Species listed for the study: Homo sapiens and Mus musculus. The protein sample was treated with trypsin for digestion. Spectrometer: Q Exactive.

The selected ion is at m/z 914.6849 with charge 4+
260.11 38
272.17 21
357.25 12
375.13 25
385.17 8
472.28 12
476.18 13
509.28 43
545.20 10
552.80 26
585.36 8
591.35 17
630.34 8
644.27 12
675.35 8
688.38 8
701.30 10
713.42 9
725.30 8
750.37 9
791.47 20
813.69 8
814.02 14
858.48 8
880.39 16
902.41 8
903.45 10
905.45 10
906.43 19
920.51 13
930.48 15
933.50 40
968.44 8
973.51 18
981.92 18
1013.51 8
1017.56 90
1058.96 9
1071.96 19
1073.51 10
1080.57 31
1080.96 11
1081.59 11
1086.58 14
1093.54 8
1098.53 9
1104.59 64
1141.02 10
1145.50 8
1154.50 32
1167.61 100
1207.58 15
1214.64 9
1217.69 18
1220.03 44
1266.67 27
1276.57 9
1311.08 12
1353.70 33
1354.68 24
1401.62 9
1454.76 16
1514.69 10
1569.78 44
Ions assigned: y6 (591.35) | y8 (791.47) | y9 (920.51) | y10 (1017.56) | y10++ (509.28) | y11 (1104.59) | y11++ (552.80) | y12 (1217.69) | b9 (968.44) | b13++ (725.30) | b19++ (981.92) | b21++ (1080.96) | b22++ (1154.50) | b23++ (1220.03) | b24++ (1276.57) | y11-H2O (1086.58) | b21-H2O++ (1071.96) | b22-H2O++ (1145.50) | b25-H2O++ (1311.08)
ID: GISEDSHLESLQDVGQSAAPTFMISPETVTGTGKK with a calcium ion in place of two protons (+37.947 Da) (unlocalised), probability 0.40
Measured neutral mass: 3654.710 Da